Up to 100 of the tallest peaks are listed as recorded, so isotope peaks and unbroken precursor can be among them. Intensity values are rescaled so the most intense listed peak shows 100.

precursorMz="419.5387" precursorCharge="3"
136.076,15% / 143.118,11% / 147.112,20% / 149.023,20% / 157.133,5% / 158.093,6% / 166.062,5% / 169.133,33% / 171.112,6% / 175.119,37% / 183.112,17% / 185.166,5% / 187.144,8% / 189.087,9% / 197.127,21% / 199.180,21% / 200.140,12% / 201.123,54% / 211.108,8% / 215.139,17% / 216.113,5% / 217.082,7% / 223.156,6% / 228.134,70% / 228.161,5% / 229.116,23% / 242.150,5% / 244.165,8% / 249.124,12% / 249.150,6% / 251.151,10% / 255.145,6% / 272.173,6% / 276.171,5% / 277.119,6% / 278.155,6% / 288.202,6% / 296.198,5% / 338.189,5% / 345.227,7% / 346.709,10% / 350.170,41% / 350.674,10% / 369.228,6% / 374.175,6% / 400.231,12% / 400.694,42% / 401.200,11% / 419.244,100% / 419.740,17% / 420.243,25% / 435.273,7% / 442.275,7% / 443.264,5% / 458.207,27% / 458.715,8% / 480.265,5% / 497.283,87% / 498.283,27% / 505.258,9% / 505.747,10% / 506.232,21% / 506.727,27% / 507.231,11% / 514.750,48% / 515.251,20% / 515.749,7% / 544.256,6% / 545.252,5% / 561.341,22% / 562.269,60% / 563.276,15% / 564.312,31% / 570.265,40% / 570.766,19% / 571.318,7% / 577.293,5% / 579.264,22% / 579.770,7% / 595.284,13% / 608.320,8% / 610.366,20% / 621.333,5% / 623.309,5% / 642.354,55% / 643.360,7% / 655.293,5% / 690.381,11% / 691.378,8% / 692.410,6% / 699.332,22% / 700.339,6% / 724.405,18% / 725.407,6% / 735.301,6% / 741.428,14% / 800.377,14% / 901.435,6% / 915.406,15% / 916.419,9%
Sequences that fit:
- VELDTHGC(cam)GLR (confident, 99%)
Modified residues: carbamidomethylation on C8 | Precursor error: -2.9 ppm | Matched intensity: 37% | Backbone bonds with an ion: 10 of 10 | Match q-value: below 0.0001 | Neutral mass: 1255.594 Da | Residues the ladder does not order: none
Fragment assignments:
158.093 → y1-NH3
175.119 → y1
201.123 → a2
211.108 → b2-H2O
229.116 → b2
288.202 → y2
345.227 → y3
350.170 → y6++
350.674 → y6++ M+1
400.694 → y7++
401.200 → y7++ M+1
458.207 → y8++
505.258 → y4
505.747 → y9-H2O++
506.232 → y9-NH3++
514.750 → y9++
515.251 → y9++ M+1
515.749 → y9++ M+2
545.252 → y5-NH3
562.269 → y5
563.276 → y5 M+1
570.265 → y10-H2O++
570.766 → y10-H2O++ M+1
579.264 → y10++
579.770 → y10++ M+1
699.332 → y6
700.339 → y6 M+1
800.377 → y7
915.406 → y8
Likely also present: INIPPQR (2+), giving b2 228.134, y3 400.231, y4 497.283, y5 610.366, y6 724.405

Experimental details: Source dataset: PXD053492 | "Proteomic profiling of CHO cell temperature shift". This sample is of Cricetulus griseus origin. Experimental condition: strain: CHO-K1 (monoclonal antibody producing); material: cells; medium: SFM-II; treatment: temperature shift to 31 °C. Digestion was done with trypsin. Instrument: Orbitrap Eclipse (fragmentation by HCD).